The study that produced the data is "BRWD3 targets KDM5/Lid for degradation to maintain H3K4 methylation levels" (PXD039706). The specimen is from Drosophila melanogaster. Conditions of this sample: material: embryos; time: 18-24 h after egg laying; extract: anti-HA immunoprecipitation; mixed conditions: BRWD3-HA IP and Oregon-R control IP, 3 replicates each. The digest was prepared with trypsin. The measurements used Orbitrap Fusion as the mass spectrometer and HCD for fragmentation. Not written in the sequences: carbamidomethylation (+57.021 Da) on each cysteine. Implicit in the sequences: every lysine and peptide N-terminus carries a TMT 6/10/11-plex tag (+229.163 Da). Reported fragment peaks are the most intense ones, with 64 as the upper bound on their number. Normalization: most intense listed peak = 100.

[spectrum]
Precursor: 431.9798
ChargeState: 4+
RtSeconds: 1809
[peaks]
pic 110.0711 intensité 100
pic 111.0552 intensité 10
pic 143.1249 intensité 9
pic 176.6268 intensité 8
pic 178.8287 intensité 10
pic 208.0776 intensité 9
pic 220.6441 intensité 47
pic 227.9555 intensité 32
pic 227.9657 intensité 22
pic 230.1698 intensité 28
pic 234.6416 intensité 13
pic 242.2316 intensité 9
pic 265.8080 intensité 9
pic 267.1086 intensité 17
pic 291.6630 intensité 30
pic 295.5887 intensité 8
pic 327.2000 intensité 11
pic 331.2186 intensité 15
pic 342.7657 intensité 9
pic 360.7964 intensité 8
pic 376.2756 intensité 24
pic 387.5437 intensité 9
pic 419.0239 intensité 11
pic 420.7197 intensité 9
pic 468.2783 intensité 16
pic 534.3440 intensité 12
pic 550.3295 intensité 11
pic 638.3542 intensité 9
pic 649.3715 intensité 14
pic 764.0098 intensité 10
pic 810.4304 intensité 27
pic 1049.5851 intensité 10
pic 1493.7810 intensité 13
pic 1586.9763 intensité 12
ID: THNVEHEDTGK (prob. 99%)
Formula: C67[13C]8H119N19[15N]2O25
Calculated monoisotopic mass: 1723.8895 Da
Explained intensity: 50%
Protein's organism: Drosophila melanogaster
Order taken from the database: V4-E5, H6-E7, T9-G10
Identified fragments:
- 110.0711: Imm-H
- 291.6630: b3^2
- 230.1698: intact tag
- 810.4304: b5
- 376.2756: y1
- 267.1086: internal EH
- 468.2783: b2
- 331.2186: b1
- 649.3715: y4
- 234.6416: b2^2
- 534.3440: y3